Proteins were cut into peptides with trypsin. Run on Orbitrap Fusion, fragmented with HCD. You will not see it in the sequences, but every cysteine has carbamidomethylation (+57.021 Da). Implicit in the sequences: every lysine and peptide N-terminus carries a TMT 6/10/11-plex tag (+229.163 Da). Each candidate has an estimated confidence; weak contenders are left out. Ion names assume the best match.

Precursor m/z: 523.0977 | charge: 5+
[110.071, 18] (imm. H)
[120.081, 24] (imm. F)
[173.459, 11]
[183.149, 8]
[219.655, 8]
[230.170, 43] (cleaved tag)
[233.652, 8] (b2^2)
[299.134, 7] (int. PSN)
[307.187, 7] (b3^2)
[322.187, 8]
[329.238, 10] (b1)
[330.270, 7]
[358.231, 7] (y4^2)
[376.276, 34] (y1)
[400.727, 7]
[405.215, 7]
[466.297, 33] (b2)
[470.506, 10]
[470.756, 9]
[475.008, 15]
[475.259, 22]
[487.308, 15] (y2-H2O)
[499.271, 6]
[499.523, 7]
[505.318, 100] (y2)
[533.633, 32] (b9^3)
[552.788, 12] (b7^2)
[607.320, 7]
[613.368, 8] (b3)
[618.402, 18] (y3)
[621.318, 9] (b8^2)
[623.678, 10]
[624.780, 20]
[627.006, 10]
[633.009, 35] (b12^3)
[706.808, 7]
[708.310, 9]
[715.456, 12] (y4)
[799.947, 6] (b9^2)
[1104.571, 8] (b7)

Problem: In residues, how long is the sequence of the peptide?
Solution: Peptide length = 16 residues.

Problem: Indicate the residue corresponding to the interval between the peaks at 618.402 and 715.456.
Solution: The difference is 97.054, which corresponds to proline (P), residue mass 97.053.

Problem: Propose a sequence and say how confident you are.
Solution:
1) VHFFTQDHKPSNPLEK, probability 0.99

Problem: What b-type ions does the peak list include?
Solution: b1, b2, b3, b7, b8, b9 and b12.

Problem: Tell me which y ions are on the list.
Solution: y1, y2, y3 and y4.

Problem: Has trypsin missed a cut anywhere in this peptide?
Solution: No site was missed.

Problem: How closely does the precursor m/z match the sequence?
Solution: Computed m/z 523.0978, giving -0.2 ppm error.